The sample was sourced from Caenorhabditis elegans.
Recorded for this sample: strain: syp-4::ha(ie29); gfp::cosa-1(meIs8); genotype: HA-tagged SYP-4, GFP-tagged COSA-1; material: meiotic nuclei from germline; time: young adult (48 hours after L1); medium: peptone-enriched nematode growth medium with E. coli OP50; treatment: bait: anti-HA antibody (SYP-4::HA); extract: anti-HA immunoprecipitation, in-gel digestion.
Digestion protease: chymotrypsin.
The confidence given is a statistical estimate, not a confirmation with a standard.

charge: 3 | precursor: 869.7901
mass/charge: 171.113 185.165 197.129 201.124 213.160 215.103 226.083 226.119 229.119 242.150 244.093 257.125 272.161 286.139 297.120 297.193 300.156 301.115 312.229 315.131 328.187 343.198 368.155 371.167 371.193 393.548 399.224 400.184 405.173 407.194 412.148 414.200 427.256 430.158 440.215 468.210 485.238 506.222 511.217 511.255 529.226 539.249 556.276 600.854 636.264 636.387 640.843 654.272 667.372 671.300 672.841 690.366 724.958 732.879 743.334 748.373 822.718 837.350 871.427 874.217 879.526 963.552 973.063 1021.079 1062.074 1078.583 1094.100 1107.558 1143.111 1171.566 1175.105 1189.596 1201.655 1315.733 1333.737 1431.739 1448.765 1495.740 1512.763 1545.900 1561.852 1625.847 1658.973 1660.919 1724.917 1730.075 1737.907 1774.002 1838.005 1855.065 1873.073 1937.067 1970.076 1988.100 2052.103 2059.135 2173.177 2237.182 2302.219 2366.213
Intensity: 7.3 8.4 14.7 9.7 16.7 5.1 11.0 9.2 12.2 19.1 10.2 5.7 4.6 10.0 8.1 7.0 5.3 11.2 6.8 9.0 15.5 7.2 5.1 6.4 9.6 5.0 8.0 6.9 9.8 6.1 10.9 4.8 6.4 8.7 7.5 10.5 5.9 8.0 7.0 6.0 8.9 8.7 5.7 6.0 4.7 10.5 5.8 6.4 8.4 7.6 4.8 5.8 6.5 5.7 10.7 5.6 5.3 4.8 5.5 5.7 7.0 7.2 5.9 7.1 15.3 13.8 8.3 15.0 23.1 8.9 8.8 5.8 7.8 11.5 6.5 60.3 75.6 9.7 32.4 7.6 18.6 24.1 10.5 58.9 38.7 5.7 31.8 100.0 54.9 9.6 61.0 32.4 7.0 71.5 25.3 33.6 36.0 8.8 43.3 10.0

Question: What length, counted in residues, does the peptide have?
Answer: The peptide is 25 residues long.

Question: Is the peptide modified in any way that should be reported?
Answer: Yes. Reportable: oxidation on M21.

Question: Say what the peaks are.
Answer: 226.12 -> int PAG, 242.15 -> b(3), 286.14 -> int ADV, 297.12 -> int ENA-H2O, 300.16 -> int AVE, 301.12 -> int NAD, 312.23 -> int VIV, 315.13 -> int ENA, 328.19 -> int DVI, 343.20 -> a(4), 371.19 -> b(4), 399.22 -> int ADVI, 400.18 -> int NADV, 405.17 -> y(3), 414.20 -> int AVEN, 427.26 -> int DVIV, 430.16 -> int ENAD, 485.24 -> b(5), 506.22 -> y(4), 539.25 -> b(6)-NH3, 556.28 -> b(6), 640.84 -> y(12)-CH4SO^2, 654.27 -> b(7)-NH3, 671.30 -> b(7), 672.84 -> y(12)^2, 743.33 -> y(7)-CH4SO, 748.37 -> y(14)-NH3^2, 871.43 -> y(8)-CH4SO, 1062.07 -> y(20)^2, 1078.58 -> b(11)-NH3, 1171.57 -> y(10)-NH3, 1175.11 -> y(22)-NH3^2, 1448.77 -> y(14)-CH4SO, 1495.74 -> y(14)-NH3, 1512.76 -> y(14), 1561.85 -> y(15)-CH4SO, 1625.85 -> y(15), 1660.92 -> y(16)-CH4SO, 1724.92 -> y(16), 1774.00 -> y(17)-CH4SO, 1838.01 -> y(17), 1873.07 -> y(18)-CH4SO, 1937.07 -> y(18), 1988.10 -> y(19)-CH4SO, 2052.10 -> y(19), 2059.14 -> y(20)-CH4SO, 2173.18 -> y(21)-CH4SO, 2237.18 -> y(21), 2302.22 -> y(22)-CH4SO, 2366.21 -> y(22)

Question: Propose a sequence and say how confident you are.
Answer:
#1 AAVENADVIVIPAGVPRKPGM(ox)TRDD (confidence 98%)